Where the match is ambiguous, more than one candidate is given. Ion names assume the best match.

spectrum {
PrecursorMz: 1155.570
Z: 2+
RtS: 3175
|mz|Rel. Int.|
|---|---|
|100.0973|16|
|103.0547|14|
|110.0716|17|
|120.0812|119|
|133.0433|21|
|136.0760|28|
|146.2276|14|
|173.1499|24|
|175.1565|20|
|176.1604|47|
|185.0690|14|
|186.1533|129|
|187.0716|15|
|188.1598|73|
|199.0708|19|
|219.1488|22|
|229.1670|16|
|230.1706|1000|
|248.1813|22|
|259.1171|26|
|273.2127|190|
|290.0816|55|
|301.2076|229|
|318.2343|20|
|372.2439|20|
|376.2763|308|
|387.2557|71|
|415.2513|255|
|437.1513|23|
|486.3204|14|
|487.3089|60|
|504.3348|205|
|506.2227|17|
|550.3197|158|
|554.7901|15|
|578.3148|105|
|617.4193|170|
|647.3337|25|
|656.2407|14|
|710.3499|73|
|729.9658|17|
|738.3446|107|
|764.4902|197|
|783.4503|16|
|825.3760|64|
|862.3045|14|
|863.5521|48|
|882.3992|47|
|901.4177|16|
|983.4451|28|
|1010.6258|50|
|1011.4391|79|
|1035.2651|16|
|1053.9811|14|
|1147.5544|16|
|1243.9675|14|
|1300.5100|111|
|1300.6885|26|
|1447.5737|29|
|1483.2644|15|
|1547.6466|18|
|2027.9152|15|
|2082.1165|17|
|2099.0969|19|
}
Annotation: 376.2763: y1; 504.3348: y2; 617.4193: y3; 764.4902: y4; 863.5521: y5; 1010.6258: y6; 301.2076: b1; 415.2513: b2; 578.3148: b3; 738.3446: b4; 825.3760: b5; 882.3992: b6; 1011.4391: b7; 1300.5100: b9; 1447.5737: b10; 486.3204: y2-H2O; 487.3089: y2-NH3; 273.2127: a1; 387.2557: a2; 550.3197: a3; 710.3499: a4; 983.4451: a7; 187.0716: GE internal; 290.0816: EC(cam) internal; 437.1513: C(cam)EF internal; 120.0812: imm. F; 133.0433: imm. C(cam); 136.0760: imm. Y; 230.1706: intact tag
Hits: {"(tmt)-ANYC(cam)SGEC(cam)EFVFLQK(tmt)": "very strong, 99%"}
Molecular formula: C97[13C]8H158N22[15N]2O30S2; Calculated mass: 2309.1226 Da; Explained intensity: 82%; Bonds covered: 13 of 14; Protein: Growth/differentiation factor 8 (Mstn, O08689); Position in protein: 307-321; Residues the ladder does not order: C8-E9

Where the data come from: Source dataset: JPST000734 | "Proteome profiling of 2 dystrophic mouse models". Sampled organism(s): Mus musculus. Sample conditions: strain: C57BL/6 background; material: tibialis anterior muscle; health: mixed: healthy and Duchenne muscular dystrophy models; time: 16 weeks of age; multiplexed genotypes: wild type, mdx, mdx52 (3 mice each); fraction: IEF fraction 55. Protein cleavage by trypsin. Fragmentation by HCD; spectra measured on Q Exactive.